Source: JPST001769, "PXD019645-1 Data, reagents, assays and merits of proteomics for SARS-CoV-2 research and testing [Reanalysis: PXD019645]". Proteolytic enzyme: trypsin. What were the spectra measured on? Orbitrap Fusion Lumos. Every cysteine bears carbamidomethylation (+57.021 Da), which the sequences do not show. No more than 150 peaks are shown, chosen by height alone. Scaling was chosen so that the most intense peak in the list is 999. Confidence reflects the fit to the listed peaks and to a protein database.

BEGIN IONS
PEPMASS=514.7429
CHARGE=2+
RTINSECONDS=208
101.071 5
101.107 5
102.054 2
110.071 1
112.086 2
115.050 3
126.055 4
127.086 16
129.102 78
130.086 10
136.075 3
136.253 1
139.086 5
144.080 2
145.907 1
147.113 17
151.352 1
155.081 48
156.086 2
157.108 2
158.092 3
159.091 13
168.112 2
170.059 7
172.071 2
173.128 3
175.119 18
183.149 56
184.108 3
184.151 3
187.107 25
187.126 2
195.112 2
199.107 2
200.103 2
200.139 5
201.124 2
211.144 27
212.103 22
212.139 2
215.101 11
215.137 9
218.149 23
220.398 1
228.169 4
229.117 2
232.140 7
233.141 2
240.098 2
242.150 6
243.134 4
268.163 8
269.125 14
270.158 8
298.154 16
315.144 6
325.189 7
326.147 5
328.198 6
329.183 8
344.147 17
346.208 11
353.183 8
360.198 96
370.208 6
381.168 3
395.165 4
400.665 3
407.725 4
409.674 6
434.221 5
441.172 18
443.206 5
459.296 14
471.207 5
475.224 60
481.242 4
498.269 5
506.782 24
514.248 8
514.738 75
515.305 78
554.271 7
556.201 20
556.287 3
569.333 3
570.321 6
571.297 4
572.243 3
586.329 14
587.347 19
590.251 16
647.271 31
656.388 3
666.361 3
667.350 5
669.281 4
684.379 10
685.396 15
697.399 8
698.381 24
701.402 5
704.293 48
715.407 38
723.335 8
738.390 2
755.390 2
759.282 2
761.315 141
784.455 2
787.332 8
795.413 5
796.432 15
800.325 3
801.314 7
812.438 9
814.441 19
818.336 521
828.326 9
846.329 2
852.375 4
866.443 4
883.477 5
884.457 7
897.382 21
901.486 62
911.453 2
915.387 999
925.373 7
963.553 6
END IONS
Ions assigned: 175.119 -> y1; 232.140 -> y2; 360.198 -> y4; 475.224 -> y5; 590.251 -> y6; 647.271 -> y7; 704.293 -> y8; 761.315 -> y9; 818.336 -> y10; 409.674 -> y10^2; 915.387 -> y11; 211.144 -> b2; 268.163 -> b3; 325.189 -> b4; 669.281 -> b8; 157.108 -> y1-H2O; 158.092 -> y1-NH3; 572.243 -> y6-H2O; 800.325 -> y10-H2O; 801.314 -> y10-NH3; 400.665 -> y10-H2O^2; 897.382 -> y11-H2O; 183.149 -> a2; 514.738 -> prec^2; 115.050 -> int. GG; 127.086 -> int. PG-CO; 155.081 -> int. PG; 172.071 -> int. GGG; 212.103 -> int. PGG; 269.125 -> int. PGGG; 326.147 -> int. PGGGG; 441.172 -> int. PGGGGD; 112.086 -> imm(R-NH3); 156.086 -> int. PG isotope; 184.151 -> a2 isotope; 233.141 -> y2 isotope
Candidate sequences:
  LPGGGGDDGAGR	99%
Mods: none | Elemental formula: C40H65N15O17 | Monoisotopic mass: 1027.4683 Da | Error: +2.9 ppm | Intensity explained: 72% | Bond coverage: 10 of 11 | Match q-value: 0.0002 | Measured neutral mass: 1027.471 Da | Order not fixed by the main ion series: G9-A10